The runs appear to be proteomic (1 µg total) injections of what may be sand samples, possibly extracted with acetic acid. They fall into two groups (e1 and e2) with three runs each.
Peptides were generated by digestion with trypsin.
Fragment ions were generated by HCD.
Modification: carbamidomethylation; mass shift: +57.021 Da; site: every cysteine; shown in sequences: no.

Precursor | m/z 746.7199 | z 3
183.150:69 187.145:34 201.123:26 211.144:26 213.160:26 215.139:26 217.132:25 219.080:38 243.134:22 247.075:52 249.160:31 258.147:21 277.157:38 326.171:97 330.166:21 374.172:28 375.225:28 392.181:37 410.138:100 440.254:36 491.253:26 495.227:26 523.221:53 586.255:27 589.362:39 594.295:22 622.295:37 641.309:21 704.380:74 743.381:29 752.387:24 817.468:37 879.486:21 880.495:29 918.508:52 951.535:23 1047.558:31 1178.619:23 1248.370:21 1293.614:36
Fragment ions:
y3 +VEK 375.225
y5 +TL 589.362
y6 +D 704.380
y7 +I 817.468
y8 +T 918.508
y9 +E 1047.558
y10 +M 1178.619
y11 +D 1293.614
y13^2+ +PI 752.387
b2 +MD 247.075
b3 +Y 410.138
b4 +I 523.221
b5 +V 622.295
y2-H2O 258.147
y13-H2O^2+ 743.381
a2 219.080
a4 495.227
a5 594.295
internal-LP-CO 183.150
internal-TI-CO 187.145
internal-LP 211.144
internal-IV 213.160
internal-TI 215.139
internal-YI-CO 249.160
internal-YI 277.157
internal-PID 326.171
internal-TID 330.166
internal-DYI 392.181
internal-DYIV 491.253
internal-PIDME 586.255
Call: MDYIVLPIDMETIDTLVEK
Conf.: near certain
Calculated monoisotopic mass: 2237.1211 Da
Precursor error: +7.5 ppm
Bonds covered: 13 of 18
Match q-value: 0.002
Cleavage: one end was not made by the enzyme
Residues the ladder does not order: M1-D2, P7-I8, T15-L16, V17-K19